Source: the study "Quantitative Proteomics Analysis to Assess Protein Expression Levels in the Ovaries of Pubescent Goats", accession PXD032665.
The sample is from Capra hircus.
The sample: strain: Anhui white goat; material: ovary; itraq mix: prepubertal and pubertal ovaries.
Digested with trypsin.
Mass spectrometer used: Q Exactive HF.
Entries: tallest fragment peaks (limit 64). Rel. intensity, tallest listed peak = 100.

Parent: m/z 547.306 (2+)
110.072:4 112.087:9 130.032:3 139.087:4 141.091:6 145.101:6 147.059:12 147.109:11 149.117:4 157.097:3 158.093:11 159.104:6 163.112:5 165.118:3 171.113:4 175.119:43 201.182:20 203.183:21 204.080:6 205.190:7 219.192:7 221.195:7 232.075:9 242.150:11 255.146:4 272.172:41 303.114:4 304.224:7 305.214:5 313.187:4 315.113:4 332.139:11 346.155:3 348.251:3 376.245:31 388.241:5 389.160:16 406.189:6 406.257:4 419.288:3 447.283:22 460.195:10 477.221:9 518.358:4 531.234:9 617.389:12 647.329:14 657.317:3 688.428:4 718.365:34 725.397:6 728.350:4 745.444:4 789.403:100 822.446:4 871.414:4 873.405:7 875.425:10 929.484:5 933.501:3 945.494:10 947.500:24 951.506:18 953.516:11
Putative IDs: {"[iTRAQ8plex]-AAVAAGC[Propionamide]R": "90%"}
Mods: an iTRAQ 8-plex tag on the N-terminus and propionamide on C7
Elemental formula: C38[13C]7H80N15[15N]O13S
Calculated mass: 1092.6017 Da
Explained intensity: 39%
Cleavages seen: 6 of 7
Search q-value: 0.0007
Measured neutral mass: 1092.597 Da
Order taken from the database: V3-A4
Annotated peaks: 112.087: R-NH3 immonium, 158.093: y1-NH3, 175.119: y1, 242.150: int AVA, 303.114: int AGC[Propionamide], 313.187: int AVAA, 332.139: y2-NH3, 348.251: a1, 376.245: b1, 389.160: y3-NH3, 406.189: y3, 419.288: a2, 447.283: b2, 460.195: y4-NH3, 477.221: y4, 518.358: a3, 531.234: y5-NH3, 617.389: b4, 647.329: y6, 688.428: b5, 718.365: y7, 745.444: b6